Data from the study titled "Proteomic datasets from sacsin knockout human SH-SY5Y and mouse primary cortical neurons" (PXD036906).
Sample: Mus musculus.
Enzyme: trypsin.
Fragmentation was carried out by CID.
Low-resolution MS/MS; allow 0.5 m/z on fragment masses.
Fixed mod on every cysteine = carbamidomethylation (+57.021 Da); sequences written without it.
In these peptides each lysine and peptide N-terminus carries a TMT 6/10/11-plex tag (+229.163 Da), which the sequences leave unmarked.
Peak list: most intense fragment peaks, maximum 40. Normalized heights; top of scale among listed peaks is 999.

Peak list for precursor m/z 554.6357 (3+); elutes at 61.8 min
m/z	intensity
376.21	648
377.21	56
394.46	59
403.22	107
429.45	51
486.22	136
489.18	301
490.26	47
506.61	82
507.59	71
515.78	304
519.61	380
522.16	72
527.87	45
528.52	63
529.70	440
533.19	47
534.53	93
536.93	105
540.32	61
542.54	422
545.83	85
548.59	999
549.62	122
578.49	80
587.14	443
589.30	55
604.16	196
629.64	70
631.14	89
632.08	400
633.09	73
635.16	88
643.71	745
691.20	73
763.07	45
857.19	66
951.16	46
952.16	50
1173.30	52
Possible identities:
1) CELPQNSDIK | 0.99
Elemental formula: C65[13C]8H122N16[15N]2O23S; Calculated mass: 1660.8860 Da; Mass error: -0.4 ppm; Bonds covered: 6 of 9; From protein: E3 SUMO-protein ligase RanBP2 (Ranbp2, Q9ERU9); Position in protein: 2415-2424; Species: Mus musculus; Measured neutral mass: 1660.885 Da; Order not fixed by the main ion series: C1-L3, P4-Q5
Fragment matches: y1 376.21, y1 iso1 377.21, y5++ 403.22, b6++ 486.22, y2 489.18, y2 iso1 490.26, y7-H2O++ 506.61, y7++ 515.78, b7++ 529.70, parent-H2O+++ 548.59, b8++ 587.14, y3 or a3 604.16, b3 632.08, b3 iso1 633.09, b9-H2O++ or b9-NH3++ 635.16, b9++ 643.71, y4 691.20, b5 857.19, b8 1173.30